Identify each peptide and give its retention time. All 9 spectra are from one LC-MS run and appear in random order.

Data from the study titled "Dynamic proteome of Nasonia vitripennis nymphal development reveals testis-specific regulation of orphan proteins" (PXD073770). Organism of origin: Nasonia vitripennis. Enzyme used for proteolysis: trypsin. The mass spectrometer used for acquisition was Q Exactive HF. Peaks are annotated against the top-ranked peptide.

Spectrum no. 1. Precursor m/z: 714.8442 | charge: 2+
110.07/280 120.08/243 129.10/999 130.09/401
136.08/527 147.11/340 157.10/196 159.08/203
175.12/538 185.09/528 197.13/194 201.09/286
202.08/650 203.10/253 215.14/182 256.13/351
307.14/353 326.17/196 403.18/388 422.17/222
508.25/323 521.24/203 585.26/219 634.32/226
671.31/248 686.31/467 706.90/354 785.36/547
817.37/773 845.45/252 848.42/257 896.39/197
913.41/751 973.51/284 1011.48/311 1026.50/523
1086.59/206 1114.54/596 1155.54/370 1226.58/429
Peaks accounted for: 175.12 is y1+ | 508.25 is y4+ | 671.31 is y5+ | 785.36 is y6+ | 913.41 is y7+ | 1026.50 is y8+ | 1155.54 is y9+ | 1226.58 is y10+ | 203.10 is b2+ | 403.18 is b4+ | 896.39 is y7-NH3+ | 185.09 is b2-H2O+ | 256.13 is b3-H2O+ | 201.09 is int AE | 120.08 is imm F | 136.08 is imm Y
Best hit: TTAEIQNYGFER (almost certain, 99%)
Recorded at 47.6 min

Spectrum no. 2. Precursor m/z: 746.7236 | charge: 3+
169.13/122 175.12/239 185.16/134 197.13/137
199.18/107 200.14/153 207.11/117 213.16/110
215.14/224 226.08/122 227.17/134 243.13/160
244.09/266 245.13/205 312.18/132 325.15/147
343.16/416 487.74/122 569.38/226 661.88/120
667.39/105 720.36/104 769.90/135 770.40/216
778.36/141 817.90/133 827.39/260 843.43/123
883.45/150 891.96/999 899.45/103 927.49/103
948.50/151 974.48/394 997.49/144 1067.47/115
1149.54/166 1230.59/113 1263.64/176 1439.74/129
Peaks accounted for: 175.12 is y1+ | 312.18 is y2+ | 667.39 is y5+ | 1439.74 is y12+ | 720.36 is y12++ | 769.90 is y13++ | 843.43 is y14++ | 891.96 is y15++ | 948.50 is y16++ | 244.09 is b2+ | 343.16 is b3+ | 883.45 is y15-NH3++ | 226.08 is b2-H2O+ | 325.15 is b3-H2O+ | 997.49 is b9-H2O+ | 185.16 is int VI-CO | 199.18 is int LL-CO | 213.16 is int VI | 227.17 is int LL | 245.13 is int PF | 770.40 is y13++ isotope
Best hit: QDVIPFVSEEDQALLNKHR (almost certain, 99%)
Recorded at 66.4 min

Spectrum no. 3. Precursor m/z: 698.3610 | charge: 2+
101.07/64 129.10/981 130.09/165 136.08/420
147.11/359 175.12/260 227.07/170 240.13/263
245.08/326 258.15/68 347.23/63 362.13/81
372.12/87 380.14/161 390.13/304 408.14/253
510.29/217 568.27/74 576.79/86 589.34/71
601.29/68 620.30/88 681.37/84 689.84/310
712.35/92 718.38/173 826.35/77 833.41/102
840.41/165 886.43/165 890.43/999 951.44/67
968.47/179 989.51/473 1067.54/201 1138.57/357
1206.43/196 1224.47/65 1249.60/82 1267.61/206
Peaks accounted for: 147.11 is y1+ | 347.23 is y3+ | 510.29 is y4+ | 712.35 is y6+ | 840.41 is y7+ | 968.47 is y8+ | 1067.54 is y9+ | 1138.57 is y10+ | 1267.61 is y11+ | 258.15 is b2+ | 886.43 is b8+ | 1249.60 is b11+ | 129.10 is y1-H2O+ | 130.09 is y1-NH3+ | 951.44 is y8-NH3+ | 240.13 is b2-H2O+ | 689.84 is precursor-NH3++ | 101.07 is imm Q | 136.08 is imm Y
Best hit: KEAVQQSDYSLK (almost certain, 99%)
Recorded at 22.2 min

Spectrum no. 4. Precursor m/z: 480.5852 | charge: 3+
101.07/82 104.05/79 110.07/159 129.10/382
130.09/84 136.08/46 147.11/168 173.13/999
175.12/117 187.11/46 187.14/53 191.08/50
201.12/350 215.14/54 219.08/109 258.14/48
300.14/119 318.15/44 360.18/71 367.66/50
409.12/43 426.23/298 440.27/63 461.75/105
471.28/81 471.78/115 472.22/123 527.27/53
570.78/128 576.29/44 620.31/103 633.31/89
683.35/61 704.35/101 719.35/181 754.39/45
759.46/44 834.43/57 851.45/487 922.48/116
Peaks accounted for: 175.12 is y1+ | 440.27 is y3+ | 683.35 is y5+ | 754.39 is y6+ | 851.45 is y7+ | 426.23 is y7++ | 922.48 is y8+ | 461.75 is y8++ | 527.27 is y9++ | 570.78 is y10++ | 620.31 is y11++ | 201.12 is b2+ | 633.31 is b12++ | 173.13 is a2+ | 187.11 is int VS | 191.08 is int SM-CO | 219.08 is int SM | 300.14 is int MAP | 318.15 is int VSM | 101.07 is imm Q | 104.05 is imm M | 110.07 is imm H
Best hit: TVVSMAPAQDHKR (almost certain, 99%)
Recorded at 16.6 min

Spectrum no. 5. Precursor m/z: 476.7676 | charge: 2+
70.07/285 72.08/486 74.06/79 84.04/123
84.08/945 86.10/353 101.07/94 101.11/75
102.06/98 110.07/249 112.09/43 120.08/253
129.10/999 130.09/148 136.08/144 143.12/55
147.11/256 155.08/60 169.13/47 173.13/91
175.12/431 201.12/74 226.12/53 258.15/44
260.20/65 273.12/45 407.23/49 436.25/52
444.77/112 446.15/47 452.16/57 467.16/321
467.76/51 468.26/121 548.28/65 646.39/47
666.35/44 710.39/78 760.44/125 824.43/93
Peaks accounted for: 147.11 is y1+ | 260.20 is y2+ | 407.23 is y3+ | 710.39 is y6+ | 824.43 is y7+ | 129.10 is y1-H2O+ | 130.09 is y1-NH3+ | 760.44 is y7-CH4SO+ | 226.12 is b2-NH3+ | 101.11 is a1+ | 444.77 is precursor-CH4SO++ | 467.76 is precursor-H2O++ | 468.26 is precursor-NH3++ | 72.08 is imm V | 84.08 is imm K-NH3 | 86.10 is imm L/I | 120.08 is imm F
Best hit: KNGFVM(ox)LK (almost certain, 99%)
Recorded at 24.2 min

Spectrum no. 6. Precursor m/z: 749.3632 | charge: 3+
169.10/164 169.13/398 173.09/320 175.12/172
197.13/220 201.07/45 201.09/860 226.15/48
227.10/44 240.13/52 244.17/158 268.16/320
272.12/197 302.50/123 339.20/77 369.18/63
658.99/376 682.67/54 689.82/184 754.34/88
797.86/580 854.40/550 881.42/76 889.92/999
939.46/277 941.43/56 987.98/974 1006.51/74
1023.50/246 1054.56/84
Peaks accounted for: 175.12 is y1+ | 1006.51 is y8+ | 689.82 is y11++ | 754.34 is y12++ | 797.86 is y13++ | 854.40 is y14++ | 889.92 is y15++ | 939.46 is y16++ | 987.98 is y17++ | 658.99 is y17+++ | 1023.50 is y18++ | 201.09 is b2+ | 272.12 is b3+ | 369.18 is b4+ | 881.42 is y15-NH3++ | 173.09 is a2+ | 169.10 is int AP | 169.13 is int PV-CO | 197.13 is int PV | 268.16 is int APV | 339.20 is int APVA
Best hit: AEAPVALSEENEETEESKKR (almost certain, 99%)
Recorded at 26.1 min

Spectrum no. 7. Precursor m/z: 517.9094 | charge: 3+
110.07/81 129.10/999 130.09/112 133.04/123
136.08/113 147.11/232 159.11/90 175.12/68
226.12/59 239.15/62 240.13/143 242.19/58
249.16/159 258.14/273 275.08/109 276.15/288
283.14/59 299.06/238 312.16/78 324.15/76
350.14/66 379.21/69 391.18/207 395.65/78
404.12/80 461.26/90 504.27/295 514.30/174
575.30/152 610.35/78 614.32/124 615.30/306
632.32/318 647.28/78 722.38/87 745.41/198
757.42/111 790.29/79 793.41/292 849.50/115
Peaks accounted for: 147.11 is y1+ | 276.15 is y2+ | 391.18 is y3+ | 504.27 is y4+ | 632.32 is y5+ | 745.41 is y6+ | 647.28 is b5+ | 324.15 is b5++ | 129.10 is y1-H2O+ | 130.09 is y1-NH3+ | 258.14 is y2-H2O+ | 614.32 is y5-H2O+ | 615.30 is y5-NH3+ | 239.15 is b2-H2O+ | 240.13 is b2-NH3+ | 790.29 is b6-NH3+ | 395.65 is b6-NH3++ | 275.08 is int NC(cam) | 133.04 is imm C(cam)
Best hit: QKEM(ox)NC(cam)LQLDEK (almost certain, 99%)
Recorded at 22.6 min

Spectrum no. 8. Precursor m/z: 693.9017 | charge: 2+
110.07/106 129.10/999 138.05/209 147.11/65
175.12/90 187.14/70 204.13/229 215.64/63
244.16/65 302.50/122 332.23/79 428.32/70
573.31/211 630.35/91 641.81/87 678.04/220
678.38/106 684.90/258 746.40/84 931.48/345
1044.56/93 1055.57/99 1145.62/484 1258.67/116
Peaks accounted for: 147.11 is y1+ | 204.13 is y2+ | 332.23 is y3+ | 746.40 is y7+ | 931.48 is y9+ | 1044.56 is y10+ | 1145.62 is y11+ | 573.31 is y11++ | 1055.57 is b10+ | 129.10 is y1-H2O+ | 684.90 is precursor-H2O++
Best hit: KITIGQSPTEKGK (almost certain, 99%)
Recorded at 14.9 min

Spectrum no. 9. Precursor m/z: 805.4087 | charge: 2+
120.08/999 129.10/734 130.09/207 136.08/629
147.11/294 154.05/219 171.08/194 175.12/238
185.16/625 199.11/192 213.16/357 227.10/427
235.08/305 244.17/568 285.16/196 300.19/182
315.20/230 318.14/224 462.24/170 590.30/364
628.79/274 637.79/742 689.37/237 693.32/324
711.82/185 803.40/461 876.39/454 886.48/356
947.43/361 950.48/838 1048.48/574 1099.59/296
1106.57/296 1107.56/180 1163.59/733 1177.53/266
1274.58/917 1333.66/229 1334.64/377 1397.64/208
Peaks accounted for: 147.11 is y1+ | 244.17 is y2+ | 315.20 is y3+ | 462.24 is y4+ | 590.30 is y5+ | 689.37 is y6+ | 803.40 is y7+ | 950.48 is y8+ | 1106.57 is y10+ | 1163.59 is y11+ | 1397.64 is y13+ | 213.16 is b2+ | 300.19 is b3+ | 129.10 is y1-H2O+ | 130.09 is y1-NH3+ | 1099.59 is y11-CH4SO+ | 1333.66 is y13-CH4SO+ | 185.16 is a2+ | 235.08 is int SM(ox) | 120.08 is imm F
Best hit: IVSM(ox)GGVFNVQM(ox)APK (almost certain, 99%)
Likely co-fragmented peptide: STFPETASNNEWAR, 2+, precursor 805.37. Ions: 175.12 is y1+ | 876.39 is y7+ | 947.43 is y8+ | 1048.48 is y9+ | 1177.53 is y10+ | 1274.58 is y11+
Recorded at 49.5 min